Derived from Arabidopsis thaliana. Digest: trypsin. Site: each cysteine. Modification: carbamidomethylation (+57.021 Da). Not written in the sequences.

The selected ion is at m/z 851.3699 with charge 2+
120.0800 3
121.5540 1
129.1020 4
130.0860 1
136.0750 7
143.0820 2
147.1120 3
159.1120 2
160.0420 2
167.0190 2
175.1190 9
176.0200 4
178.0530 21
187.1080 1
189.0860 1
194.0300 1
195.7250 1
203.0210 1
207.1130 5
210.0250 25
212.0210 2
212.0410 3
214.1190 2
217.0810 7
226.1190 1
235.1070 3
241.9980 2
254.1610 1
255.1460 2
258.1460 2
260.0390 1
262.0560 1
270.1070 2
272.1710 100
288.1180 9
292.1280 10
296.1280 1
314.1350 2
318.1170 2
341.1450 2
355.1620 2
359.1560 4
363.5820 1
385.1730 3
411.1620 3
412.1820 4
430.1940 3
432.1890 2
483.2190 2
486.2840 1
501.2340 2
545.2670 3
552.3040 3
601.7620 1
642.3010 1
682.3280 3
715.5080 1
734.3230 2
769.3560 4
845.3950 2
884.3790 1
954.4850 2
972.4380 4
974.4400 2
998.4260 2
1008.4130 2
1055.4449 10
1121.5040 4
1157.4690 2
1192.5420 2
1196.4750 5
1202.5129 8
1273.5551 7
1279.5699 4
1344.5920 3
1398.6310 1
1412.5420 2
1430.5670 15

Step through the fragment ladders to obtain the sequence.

The uncharged mass of the precursor at m/z 851.3699 (2+) is 1700.725 Da.

y ladder, read from the C-terminal end, beginning with water plus a proton (19.018):
y1 175.1190: +156.1012 = R
y2 272.1710: +97.0520 = P
y 545.2670: +273.0960 = possibly C(+57.02) + L/I, or S + W (order not shown)
y 682.3280: +137.0610 = H
y 845.3950: +163.0670 = Y
y 974.4400: +129.0450 = E
y 1121.5040: +147.0640 = F
y 1192.5420: +71.0380 = A
y 1279.5699: +87.0279 = S
Interval from the last y ion to the full peptide (MH+): 422.16 = a stretch that the mass alone does not identify

b ladder (N-terminus first), start = proton (1.007):
b2 235.1070: +234.0997 = possibly A + Y, or F + S, or H + P (order not shown)
b3 292.1280: +57.0210 = G
b 1157.4690: +865.3410 = a stretch that the mass alone does not identify
b 1430.5670: +273.0980 = possibly C(+57.02) + L/I, or S + W (order not shown)
Whole peptide (MH+, less water) minus the last b ion: 253.15 = possibly P + R (order not shown)

Between the cleavages of b 292.1280 and y 1279.5699, by the precursor mass: 131.04 = M

Putting the steps together: <234.0997>GMSAFEYH<273.0980>PR. This is not a full sequence.

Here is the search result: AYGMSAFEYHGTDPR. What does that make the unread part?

The gap of 234.0997 is AY, calculated 234.100.
The gap of 273.0980 is GTD, calculated 273.096.
Its calculated mass is 1700.725 Da, and the precursor gives 1700.725.

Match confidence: 99%
Fragment matches: 175.12 (y1) | 272.17 (y2) | 545.27 (y5) | 682.33 (y6) | 845.40 (y7) | 974.44 (y8) | 1121.50 (y9) | 1192.54 (y10) | 1279.57 (y11) | 734.32 (y13²⁺) | 235.11 (b2) | 292.13 (b3) | 1157.47 (b10) | 1430.57 (b13) | 254.16 (y2-H2O) | 255.15 (y2-NH3) | 1196.48 (b11-H2O) | 1412.54 (b13-H2O) | 207.11 (a2) | 189.09 (internal-TD-CO) | 217.08 (internal-TD) | 314.14 (internal-TDP) | 411.16 (internal-HGTD) | 120.08 (imm F) | 136.08 (imm Y)